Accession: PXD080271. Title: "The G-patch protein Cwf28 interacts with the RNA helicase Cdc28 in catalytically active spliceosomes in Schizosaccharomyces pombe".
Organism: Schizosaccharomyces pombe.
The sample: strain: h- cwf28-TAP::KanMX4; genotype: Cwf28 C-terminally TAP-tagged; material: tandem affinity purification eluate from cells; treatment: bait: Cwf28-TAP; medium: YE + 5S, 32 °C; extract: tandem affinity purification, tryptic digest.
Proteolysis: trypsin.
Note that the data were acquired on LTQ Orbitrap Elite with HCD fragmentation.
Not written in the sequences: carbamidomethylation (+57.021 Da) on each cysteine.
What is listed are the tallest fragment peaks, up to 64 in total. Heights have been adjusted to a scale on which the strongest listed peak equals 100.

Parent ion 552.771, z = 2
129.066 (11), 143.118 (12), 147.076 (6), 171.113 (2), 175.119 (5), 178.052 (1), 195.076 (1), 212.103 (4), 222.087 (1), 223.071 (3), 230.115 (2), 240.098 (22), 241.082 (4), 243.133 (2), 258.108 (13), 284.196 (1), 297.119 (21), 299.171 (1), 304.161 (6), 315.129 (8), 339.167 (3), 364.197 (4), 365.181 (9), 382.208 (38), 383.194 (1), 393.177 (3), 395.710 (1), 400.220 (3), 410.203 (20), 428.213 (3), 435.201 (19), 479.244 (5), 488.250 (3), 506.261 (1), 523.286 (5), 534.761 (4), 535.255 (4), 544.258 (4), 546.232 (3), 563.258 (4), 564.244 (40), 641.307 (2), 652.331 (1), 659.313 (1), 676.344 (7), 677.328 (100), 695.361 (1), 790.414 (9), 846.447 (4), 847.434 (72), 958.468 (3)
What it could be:
1) EQGILQ[+0.9840]MER [0.99]
Molecular formula: C45H77N13O17S; Calculated monoisotopic mass: 1103.5281 Da; Explained intensity: 78%; Cleavages seen: 8 of 8
Identified fragments:
677.328 → y5
847.434 → y7
564.244 → y4
240.098 → b2-H2O
297.119 → b3-H2O
410.203 → b4-H2O
435.201 → y3
258.108 → b2
143.118 → internal GI-CO
790.414 → y6
315.129 → b3
304.161 → y2
175.119 → y1
523.286 → b5-H2O
479.244 → y8-H2O 2+
241.082 → b2-NH3
544.258 → p-NH3 2+
958.468 → y8-NH3
339.167 → y5 2+
546.232 → y4-H2O
428.213 → b4
488.250 → y8 2+
400.220 → a4
243.133 → internal LQ[+0.9840]
230.115 → a2
171.113 → internal GI
659.313 → y5-H2O
284.196 → internal GIL
652.331 → b6-H2O
395.710 → y6 2+
299.171 → internal QGI